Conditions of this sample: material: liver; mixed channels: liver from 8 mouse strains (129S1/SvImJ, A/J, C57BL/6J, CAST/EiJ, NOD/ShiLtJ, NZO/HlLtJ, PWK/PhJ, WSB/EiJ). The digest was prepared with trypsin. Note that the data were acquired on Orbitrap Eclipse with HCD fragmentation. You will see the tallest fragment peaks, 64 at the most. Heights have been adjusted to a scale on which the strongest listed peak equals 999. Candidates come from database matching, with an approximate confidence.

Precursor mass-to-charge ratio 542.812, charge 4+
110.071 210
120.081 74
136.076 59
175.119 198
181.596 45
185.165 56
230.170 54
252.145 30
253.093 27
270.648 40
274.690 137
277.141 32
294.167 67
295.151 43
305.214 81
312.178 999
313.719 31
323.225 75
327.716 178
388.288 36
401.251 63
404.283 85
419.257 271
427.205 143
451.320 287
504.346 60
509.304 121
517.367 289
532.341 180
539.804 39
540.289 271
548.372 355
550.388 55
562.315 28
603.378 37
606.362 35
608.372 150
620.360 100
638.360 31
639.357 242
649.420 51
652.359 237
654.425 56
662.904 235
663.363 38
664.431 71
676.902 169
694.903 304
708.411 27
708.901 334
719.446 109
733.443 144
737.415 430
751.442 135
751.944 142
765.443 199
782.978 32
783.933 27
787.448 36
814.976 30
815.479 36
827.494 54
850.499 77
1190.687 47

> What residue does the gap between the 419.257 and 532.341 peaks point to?
Gap 113.084: leucine or isoleucine (L/I), residue mass 113.084.

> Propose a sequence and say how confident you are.
* [+304.2071]-NIASM[+15.9949]VRPGGLLVIDHR | 98%

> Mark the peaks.
110.071 (immonium H) | 175.119 (y1) | 253.093 (int. DH) | 270.648 (y4²⁺) | 294.167 (y2-H2O) | 295.151 (y2-NH3) | 305.214 (cleaved tag) | 312.178 (y2) | 419.257 (b1) | 427.205 (y3) | 504.346 (a2) | 532.341 (b2) | 540.289 (y4) | 603.378 (b3) | 639.357 (y5) | 652.359 (b10²⁺) | 708.901 (b11²⁺) | 765.443 (b12²⁺) | 814.976 (b13²⁺) | 815.479 (b13²⁺ iso1)

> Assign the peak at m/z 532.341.
m/z 532.341 is labelled b2, which refers to the first 2 residues (NI), charge 1+.

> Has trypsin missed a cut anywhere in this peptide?
There are none.

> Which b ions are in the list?
b1, b2, b3, b10, b11, b12 and b13.